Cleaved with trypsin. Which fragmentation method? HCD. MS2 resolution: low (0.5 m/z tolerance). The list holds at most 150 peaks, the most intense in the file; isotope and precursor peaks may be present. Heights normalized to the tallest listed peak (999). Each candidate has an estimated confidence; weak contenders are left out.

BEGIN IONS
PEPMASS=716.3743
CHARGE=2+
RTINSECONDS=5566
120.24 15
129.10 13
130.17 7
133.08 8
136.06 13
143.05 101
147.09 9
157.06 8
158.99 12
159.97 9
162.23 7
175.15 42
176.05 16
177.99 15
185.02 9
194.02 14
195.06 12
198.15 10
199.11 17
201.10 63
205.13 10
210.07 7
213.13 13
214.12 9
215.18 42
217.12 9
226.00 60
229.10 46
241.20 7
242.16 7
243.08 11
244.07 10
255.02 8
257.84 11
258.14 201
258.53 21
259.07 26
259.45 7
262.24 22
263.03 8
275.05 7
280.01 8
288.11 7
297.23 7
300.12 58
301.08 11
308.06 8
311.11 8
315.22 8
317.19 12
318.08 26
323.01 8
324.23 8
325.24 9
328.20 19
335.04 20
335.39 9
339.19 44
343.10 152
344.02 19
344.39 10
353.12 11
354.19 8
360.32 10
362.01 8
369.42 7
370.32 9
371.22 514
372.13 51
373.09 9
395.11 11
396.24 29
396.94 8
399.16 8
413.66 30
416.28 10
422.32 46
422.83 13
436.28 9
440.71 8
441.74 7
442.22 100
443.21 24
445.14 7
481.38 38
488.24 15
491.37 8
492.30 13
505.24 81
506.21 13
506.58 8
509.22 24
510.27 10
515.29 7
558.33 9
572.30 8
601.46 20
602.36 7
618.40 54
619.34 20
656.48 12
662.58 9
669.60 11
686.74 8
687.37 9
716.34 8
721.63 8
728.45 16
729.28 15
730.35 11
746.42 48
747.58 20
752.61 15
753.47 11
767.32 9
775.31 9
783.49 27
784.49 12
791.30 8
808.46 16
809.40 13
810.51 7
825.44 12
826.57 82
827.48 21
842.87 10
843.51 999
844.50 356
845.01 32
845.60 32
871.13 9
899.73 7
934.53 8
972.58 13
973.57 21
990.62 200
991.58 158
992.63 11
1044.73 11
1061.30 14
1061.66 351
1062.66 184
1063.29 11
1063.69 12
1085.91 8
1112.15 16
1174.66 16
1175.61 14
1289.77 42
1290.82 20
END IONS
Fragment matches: 143.05 -> b1 | 175.15 -> y1 | 258.14 -> b2 | 318.08 -> y2-NH3 | 335.04 -> y2 | 343.10 -> a3 | 371.22 -> b3 | 372.13 -> b3 13C | 422.32 -> y7^2 | 442.22 -> b4 | 443.21 -> b4 13C | 505.24 -> y4 | 506.21 -> y4 13C | 618.40 -> y5 | 619.34 -> y5 13C | 746.42 -> y6 | 747.58 -> y6 13C | 826.57 -> y7-NH3 | 827.48 -> y7-NH3 13C | 843.51 -> y7 | 844.50 -> y7 13C | 973.57 -> y8-NH3 | 990.62 -> y8 | 991.58 -> y8 13C | 1061.66 -> y9 | 1062.66 -> y9 13C | 1289.77 -> y11 | 1290.82 -> y11 13C
ID: (+43.01)-VDIAFPQLGLC(+57.02)R (0.90)
Calculated monoisotopic mass: 1430.7340 Da; Precursor error: +0.0 ppm; Cleavages seen: 10 of 11; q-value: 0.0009